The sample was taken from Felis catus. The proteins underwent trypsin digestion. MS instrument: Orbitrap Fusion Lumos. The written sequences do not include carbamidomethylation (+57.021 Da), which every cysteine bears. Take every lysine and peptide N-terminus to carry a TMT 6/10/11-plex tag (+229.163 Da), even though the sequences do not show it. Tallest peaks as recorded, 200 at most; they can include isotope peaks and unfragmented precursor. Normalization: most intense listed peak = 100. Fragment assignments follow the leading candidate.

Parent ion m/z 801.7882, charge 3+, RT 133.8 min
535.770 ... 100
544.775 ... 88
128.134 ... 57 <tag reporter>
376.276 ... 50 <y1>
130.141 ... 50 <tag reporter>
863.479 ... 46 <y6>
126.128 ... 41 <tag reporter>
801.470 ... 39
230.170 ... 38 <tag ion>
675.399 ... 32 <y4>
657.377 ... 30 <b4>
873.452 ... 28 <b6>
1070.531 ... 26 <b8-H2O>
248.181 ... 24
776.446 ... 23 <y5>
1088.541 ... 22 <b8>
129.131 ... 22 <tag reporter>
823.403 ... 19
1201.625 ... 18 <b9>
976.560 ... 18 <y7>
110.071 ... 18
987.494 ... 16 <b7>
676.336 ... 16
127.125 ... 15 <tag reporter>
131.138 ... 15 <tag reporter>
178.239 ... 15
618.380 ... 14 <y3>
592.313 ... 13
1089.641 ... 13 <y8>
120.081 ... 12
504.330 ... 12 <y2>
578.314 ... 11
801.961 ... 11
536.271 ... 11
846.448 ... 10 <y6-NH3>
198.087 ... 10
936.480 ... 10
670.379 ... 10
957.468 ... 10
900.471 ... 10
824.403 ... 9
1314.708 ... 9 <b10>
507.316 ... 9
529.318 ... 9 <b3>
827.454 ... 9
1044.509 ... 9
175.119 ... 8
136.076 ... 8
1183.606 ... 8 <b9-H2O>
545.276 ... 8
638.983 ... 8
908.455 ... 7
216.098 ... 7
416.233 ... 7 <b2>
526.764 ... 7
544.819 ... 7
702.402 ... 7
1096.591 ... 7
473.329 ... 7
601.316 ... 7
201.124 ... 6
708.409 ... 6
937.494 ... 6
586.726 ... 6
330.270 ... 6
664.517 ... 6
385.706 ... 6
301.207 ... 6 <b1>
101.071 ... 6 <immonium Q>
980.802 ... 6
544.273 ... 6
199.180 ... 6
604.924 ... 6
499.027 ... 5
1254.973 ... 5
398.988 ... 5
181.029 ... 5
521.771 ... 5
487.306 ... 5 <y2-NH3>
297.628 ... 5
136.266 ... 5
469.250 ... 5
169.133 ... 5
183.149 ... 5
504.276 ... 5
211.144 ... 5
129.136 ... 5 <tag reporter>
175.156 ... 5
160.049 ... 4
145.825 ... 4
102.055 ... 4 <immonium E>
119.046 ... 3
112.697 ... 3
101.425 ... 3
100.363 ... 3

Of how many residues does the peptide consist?
Peptide length = 18 residues.

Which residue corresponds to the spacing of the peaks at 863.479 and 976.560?
A gap of 113.081 fits leucine or isoleucine (L/I), residue mass 113.084.

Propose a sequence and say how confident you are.
1. ADLQSENTLLILSTGNQK	99%